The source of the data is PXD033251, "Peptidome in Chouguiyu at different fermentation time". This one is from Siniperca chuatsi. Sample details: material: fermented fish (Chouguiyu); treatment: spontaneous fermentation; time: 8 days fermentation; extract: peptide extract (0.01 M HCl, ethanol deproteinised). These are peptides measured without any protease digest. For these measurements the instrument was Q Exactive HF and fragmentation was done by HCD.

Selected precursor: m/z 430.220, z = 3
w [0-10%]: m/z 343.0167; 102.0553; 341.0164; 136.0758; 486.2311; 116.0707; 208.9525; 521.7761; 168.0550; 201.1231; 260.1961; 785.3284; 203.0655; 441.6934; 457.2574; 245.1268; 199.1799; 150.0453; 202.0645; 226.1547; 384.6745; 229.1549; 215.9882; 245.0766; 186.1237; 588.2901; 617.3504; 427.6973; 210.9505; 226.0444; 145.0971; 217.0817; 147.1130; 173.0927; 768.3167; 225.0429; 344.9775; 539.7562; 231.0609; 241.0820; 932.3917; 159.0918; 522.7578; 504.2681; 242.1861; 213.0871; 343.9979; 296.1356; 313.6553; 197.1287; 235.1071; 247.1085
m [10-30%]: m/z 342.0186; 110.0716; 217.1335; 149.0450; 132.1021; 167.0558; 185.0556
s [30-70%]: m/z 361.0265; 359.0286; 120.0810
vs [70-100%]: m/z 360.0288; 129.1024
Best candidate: PFGNTHNNFKL
Posterior probability: 0.95
Chemical formula: C59H85N17O16; Share of listed intensity explained: 17%; Protein match: creatine kinase (C7ASM1); Observed mass: 1287.638 Da; Order not fixed by the main ion series: P1-F2, G3-N7
Fragment annotation: 120.0810: Imm-F, 110.0716: Imm-H, 217.1335: a2+, 132.1021: y1+, 260.1961: y2+, 441.6934: b8++, 245.1268: b2+, 384.6745: b7++, 522.7578: y9++, 242.1861: y2-H2O+